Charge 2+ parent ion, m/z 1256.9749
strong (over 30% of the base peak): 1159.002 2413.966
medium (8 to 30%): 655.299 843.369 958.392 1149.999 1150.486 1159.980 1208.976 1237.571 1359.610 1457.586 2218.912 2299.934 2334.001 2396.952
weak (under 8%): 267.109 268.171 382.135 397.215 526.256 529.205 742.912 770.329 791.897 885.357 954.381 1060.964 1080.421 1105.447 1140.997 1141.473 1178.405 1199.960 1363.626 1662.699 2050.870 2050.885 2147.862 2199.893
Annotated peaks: 958.392 is b9; 1237.571 is b11; 655.299 is y5; 843.369 is b8; 1457.586 is y12-H3PO4; 770.329 is y6; 268.171 is y2; 382.135 is b3; 885.357 is y7; 267.109 is b2; 1105.447 is b10; 526.256 is y4; 1178.405 is y10-H3PO4; 1363.626 is b13-H3PO4; 397.215 is y3; 954.381 is y8-H3PO4; 529.205 is b4
Putative peptide: HEDFSGGIDFK(+4.03)GS(+79.97)S(+79.97)DDEEESR(+6.02)
Assignment confidence: firm, 99%
Could also be: none
Mods: a SILAC label on K11, phosphorylation on S13, phosphorylation on S14 and a heavy SILAC label on R21 | Formula: C90[13C]6H137[2H]4N27O48P2 | Bond coverage: 13 of 20 | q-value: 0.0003 | From protein: ATPase family AAA domain-containing protein 5 (ATAD5, Q96QE3) | Taxon: Homo sapiens | Order not shown by the fragments: H1-E2, S5-I8, G12-S14, S20-R21

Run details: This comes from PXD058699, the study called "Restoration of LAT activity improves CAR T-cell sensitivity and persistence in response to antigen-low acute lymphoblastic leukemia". The sample originates from Homo sapiens. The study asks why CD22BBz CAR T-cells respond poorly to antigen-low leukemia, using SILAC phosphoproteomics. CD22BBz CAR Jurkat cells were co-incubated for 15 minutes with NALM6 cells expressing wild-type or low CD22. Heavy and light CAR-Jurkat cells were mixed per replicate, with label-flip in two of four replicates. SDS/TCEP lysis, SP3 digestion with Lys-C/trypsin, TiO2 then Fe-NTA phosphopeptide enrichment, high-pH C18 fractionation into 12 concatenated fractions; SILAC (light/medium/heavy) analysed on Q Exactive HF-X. The peptides result from digestion with trypsin. Instrument | Q Exactive HF-X. The software merged each recognised isotope cluster into one peak at charge 1.